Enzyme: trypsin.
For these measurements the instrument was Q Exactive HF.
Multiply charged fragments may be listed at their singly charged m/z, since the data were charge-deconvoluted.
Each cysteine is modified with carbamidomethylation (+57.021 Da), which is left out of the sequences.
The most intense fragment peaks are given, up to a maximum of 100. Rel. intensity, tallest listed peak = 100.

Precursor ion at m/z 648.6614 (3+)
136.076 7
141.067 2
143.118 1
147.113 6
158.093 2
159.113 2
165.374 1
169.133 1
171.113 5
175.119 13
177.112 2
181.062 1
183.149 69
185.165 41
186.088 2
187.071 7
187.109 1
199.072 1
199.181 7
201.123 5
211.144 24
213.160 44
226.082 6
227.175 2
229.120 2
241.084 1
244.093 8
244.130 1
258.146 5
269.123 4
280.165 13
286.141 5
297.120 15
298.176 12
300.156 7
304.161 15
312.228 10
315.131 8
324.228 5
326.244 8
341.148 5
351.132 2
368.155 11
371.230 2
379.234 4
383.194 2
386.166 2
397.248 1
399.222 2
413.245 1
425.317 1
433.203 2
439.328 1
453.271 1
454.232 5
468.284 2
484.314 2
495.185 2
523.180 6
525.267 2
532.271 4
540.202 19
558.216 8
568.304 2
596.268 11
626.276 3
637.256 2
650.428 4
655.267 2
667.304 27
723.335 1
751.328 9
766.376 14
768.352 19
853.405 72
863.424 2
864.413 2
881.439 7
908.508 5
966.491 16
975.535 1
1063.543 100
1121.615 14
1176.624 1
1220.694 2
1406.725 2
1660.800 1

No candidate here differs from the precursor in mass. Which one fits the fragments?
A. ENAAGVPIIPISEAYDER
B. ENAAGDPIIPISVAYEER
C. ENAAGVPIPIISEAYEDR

ENAAGDPIIPISVAYEER, option B. The b and y ions that match come to 5 for A, 18 for B and 4 for C.

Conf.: confident
Annotation: y1+ (175.119); y2+ (304.161); y3+ (433.203); y4+ (596.268); y5+ (667.304); y6+ (766.376); y7+ (853.405); y8+ (966.491); y9+ (1063.543); y9++ (532.271); y10+ (1176.624); b2+ (244.093); b3+ (315.131); b4+ (386.166); b6+ (558.216); b7+ (655.267); b8+ (768.352); b9+ (881.439); y1-NH3+ (158.093); b2-H2O+ (226.082); b3-H2O+ (297.120); b4-H2O+ (368.155); b6-H2O+ (540.202); b7-H2O+ (637.256); b8-NH3+ (751.328); b9-H2O+ (863.424); b9-NH3+ (864.413); internal VA-CO (143.118); internal SV-CO (159.113); internal VA (171.113); internal PI-CO (183.149); internal NA (186.088); internal SV (187.109); internal II-CO (199.181); internal IS (201.123); internal PI (211.144); internal II (227.175); internal SVA (258.146); internal PIS-H2O (280.165); internal PIS (298.176); internal PII (324.228); internal AGDP (341.148); internal ISVA (371.230); internal GDPI (383.194); internal PISV (397.248); internal PISVA (468.284); imm. Y (136.076)